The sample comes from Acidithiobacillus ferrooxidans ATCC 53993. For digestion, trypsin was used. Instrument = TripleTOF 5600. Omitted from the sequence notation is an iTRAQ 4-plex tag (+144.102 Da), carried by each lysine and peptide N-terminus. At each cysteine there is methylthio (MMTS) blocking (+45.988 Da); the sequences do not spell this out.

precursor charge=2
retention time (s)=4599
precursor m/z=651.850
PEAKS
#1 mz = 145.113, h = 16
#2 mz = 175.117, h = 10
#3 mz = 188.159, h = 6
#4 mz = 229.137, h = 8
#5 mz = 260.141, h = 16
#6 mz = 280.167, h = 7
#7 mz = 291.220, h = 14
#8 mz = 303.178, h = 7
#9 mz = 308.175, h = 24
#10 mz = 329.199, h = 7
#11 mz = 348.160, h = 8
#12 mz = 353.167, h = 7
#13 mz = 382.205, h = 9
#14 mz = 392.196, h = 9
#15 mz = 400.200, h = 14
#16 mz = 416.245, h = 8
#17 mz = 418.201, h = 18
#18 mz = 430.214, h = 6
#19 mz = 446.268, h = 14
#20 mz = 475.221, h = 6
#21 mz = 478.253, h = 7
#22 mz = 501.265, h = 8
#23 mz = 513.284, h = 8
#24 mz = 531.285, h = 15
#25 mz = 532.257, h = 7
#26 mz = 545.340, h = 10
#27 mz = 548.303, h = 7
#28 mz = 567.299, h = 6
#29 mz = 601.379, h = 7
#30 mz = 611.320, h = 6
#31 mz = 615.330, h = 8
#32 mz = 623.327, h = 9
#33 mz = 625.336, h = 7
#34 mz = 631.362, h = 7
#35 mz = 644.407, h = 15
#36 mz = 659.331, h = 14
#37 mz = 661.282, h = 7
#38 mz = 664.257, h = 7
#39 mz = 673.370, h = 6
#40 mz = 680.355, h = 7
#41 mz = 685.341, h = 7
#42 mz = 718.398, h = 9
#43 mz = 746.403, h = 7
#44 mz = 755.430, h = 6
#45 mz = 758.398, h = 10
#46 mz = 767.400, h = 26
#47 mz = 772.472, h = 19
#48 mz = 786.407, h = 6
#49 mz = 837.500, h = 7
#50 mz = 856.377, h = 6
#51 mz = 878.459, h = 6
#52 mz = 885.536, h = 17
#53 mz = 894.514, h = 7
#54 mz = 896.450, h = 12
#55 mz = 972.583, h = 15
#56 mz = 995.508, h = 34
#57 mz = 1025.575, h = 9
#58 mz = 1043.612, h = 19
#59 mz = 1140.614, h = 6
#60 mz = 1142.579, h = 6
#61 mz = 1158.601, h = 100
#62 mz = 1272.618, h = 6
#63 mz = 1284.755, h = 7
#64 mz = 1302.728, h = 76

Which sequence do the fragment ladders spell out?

The neutral mass of the precursor (m/z 651.850, 2+) is 1301.685 Da.

y ladder (C-terminus first), start = water + proton (19.018):
y1 175.117: +156.099 = R
y? 567.299: +392.182 = residues not identified by this step
y? 767.400: +200.101 = perhaps L/I + S, or T + V (order unknown)
y? 896.450: +129.050 = E
y? 995.508: +99.058 = V
MH+ exceeds the last y ion by 307.18, corresponding to Y with the terminal +144.10

b ions read from the N-terminal end; the starting point is a proton (1.007):
b1 308.175: +307.168 = Y with the terminal +144.10
b? 623.327: +315.152 = residues not identified by this step

Joining the ladders at b 623.327 and y 767.400: 87.03 = S
Joining the ladders at b 623.327 and y 567.299: 113.07 = L/I

That gives YVESL<gap 392.182>R; these steps do not settle the rest. Any L could be I.

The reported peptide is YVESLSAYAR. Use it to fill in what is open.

392.182: SAYA, 392.170 by calculation
Whole peptide: calculated 1301.674 Da, measured 1301.685.

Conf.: high, 90%
Marked peaks: y1 175.117; b1 308.175; y3-NH3 392.196; y5 567.299; b4 623.327; b5-H2O 718.398; y7 767.400; y8 896.450; y9 995.508